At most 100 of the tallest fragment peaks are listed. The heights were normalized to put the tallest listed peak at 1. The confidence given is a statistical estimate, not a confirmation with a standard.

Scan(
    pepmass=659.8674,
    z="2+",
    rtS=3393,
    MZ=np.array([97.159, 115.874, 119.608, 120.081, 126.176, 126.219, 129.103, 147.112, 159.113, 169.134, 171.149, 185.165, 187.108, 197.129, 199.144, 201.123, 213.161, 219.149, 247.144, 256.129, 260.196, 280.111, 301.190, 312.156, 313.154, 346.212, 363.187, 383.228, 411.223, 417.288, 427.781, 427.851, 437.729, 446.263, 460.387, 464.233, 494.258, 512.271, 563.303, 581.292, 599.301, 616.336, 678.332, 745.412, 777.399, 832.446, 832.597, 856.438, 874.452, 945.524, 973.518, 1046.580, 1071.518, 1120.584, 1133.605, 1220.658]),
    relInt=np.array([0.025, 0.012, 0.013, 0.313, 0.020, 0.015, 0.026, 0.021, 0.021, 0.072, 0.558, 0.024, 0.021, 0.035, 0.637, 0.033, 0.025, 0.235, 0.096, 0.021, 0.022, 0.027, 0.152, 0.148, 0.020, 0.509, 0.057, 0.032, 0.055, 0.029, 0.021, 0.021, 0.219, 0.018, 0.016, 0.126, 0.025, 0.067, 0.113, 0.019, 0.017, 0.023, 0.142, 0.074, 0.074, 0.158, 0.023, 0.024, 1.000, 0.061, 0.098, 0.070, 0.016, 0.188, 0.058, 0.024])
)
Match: VVFVPVDVTSEK
ID confidence: almost certain
Molecular formula: C61H99N13O19 | Theoretical neutral mass: 1317.7180 Da | Precursor mass error: +1.7 ppm | Cleavages seen: 9 of 11 | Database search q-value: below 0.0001 | Protein match: 3-hydroxyacyl-CoA dehydrogenase type-2 (scu, O18404) | Residues: 52-63 | Protein's organism: Drosophila melanogaster | Precursor neutral mass: 1317.720 Da | Stretches of unproven order: S10-E11
Explained peaks: 874.452 = y8+ | 199.144 = b2+ | 171.149 = a2+ | 346.212 = b3+ | 120.081 = imm F | 219.149 = internal VF-CO | 437.729 = y8++ | 1120.584 = y10+ | 312.156 = internal PVD | 678.332 = y6+ | 464.233 = y4+ | 563.303 = y5+ | 973.518 = y9+ | 247.144 = internal VF | 777.399 = y7+ | 169.134 = internal VP-CO | 512.271 = internal PVDVT | 363.187 = y3+ | 411.223 = internal VPVD | 197.129 = internal VP | 201.123 = internal VT | 129.103 = y1-H2O+ | 856.438 = y8-H2O+ | 147.112 = y1+ | 599.301 = internal PVDVTS
Probably co-isolated: VSSTLSGLEGELK, 2+, precursor 660.36. Ions: 187.108 = b2+ | 260.196 = y2+ | 446.263 = y4+ | 745.412 = b8+ | 832.446 = y8+ | 945.524 = y9+ | 1133.605 = y11+

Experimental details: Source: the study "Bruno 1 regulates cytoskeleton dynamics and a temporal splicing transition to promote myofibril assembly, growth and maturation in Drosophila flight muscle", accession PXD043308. Sample organism: Drosophila melanogaster. Sample conditions: material: flight muscle. Digestion of the proteins employed trypsin. Fragment spectra were generated by HCD and measured on Q Exactive HF.